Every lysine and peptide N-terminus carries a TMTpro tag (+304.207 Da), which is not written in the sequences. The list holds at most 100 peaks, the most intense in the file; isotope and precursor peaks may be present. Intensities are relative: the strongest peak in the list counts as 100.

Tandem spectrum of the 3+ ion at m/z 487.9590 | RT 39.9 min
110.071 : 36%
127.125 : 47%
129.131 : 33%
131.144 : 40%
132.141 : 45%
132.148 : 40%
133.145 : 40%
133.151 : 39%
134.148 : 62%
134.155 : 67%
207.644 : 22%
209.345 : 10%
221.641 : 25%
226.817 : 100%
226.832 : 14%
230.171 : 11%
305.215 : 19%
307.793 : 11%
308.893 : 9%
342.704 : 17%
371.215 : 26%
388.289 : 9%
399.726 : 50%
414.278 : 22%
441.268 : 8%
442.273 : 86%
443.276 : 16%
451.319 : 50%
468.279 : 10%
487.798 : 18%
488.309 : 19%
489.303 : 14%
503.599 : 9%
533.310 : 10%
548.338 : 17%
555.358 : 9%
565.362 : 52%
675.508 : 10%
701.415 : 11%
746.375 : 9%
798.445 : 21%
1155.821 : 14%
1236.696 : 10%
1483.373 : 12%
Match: HLEGGVNK (high)
Chemical formula: C52[13C]14H110N14[15N]4O18; Calculated monoisotopic mass: 1460.8597 Da; Precursor mass error: -3.1 ppm; Intensity explained: 72%; Source protein: Sugar transport protein (Bd2163, Q6ML57); Protein positions: 189-196; Measured neutral mass: 1460.855 Da; Stretches of unproven order: none
What each peak is: 110.07 (Imm-H) | 127.13 (reporter ion) | 129.13 (reporter ion) | 131.14 (reporter ion) | 132.14 (reporter ion) | 132.15 (reporter ion) | 133.15 (reporter ion) | 133.15 (reporter ion) | 134.15 (reporter ion) | 134.16 (reporter ion) | 221.64 (b1^2) | 305.22 (tag ion) | 342.70 (b3^2) | 371.22 (b4^2) | 399.73 (b5^2) | 414.28 (a1) | 442.27 (b1) | 443.28 (b1 isotope) | 451.32 (y1) | 548.34 (y2-17) | 555.36 (b2) | 565.36 (y2) | 798.45 (b5)

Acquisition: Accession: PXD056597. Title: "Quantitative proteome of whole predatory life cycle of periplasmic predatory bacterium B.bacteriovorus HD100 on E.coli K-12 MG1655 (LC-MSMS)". Sample source (organism): Bdellovibrio bacteriovorus HD100. Sample details: strain: HD100 and K-12 MG1655; material: cell pellet; genotype: wild type; medium: Ca/HEPES buffer. Proteolysis was carried out with trypsin. Data acquired on Orbitrap Fusion Lumos.